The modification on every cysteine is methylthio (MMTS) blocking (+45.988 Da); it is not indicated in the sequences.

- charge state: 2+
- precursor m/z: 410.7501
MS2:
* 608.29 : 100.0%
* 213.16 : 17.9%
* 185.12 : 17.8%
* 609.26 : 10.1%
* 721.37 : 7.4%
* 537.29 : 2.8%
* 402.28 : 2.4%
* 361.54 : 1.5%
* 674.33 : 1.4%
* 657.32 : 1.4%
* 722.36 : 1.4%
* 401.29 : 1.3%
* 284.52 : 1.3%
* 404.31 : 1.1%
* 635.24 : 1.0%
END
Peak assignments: 185.12: a2 | 213.16: b2 | 537.29: y4 | 608.29: y5 | 609.26: y5 isotope | 657.32: b6-NH3 | 674.33: b6 | 721.37: y6 | 722.36: y6 isotope
Leading candidate: VLANYIK
Estimated probability: 0.95
PTMs: none
Molecular formula: C39H65N9O10
Matched intensity: 95%
Bonds covered: 4 of 6

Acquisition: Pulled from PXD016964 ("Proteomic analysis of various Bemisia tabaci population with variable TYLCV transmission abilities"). The sample was sourced from Bemisia tabaci. Digestion was done with trypsin. The measurements were made on LTQ Orbitrap Velos. Fragment m/z values are accurate only to about 0.5.